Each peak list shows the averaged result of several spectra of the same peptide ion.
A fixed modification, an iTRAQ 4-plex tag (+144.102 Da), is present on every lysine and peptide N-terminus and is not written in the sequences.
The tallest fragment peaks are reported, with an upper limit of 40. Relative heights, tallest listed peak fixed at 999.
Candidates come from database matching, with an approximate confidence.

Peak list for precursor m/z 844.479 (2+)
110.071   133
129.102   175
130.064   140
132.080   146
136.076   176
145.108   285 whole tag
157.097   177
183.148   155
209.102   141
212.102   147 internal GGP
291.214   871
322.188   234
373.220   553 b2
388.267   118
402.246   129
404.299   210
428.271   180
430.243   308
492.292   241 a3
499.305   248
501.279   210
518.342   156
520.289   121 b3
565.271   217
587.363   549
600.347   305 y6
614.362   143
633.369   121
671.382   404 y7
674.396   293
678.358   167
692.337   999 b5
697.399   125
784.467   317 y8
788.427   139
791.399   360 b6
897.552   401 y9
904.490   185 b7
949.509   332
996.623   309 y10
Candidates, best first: {"LDFGDVLLATGGPLR": 0.99}
Modifications: only the fixed ones
Monoisotopic mass: 1686.9427 Da
Bond coverage: 7 of 14
Residues the ladder does not order: L1-D2, G4-D5, T10-R15

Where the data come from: The biological material was derived from Plasmodium falciparum. Fragmentation technique: HCD.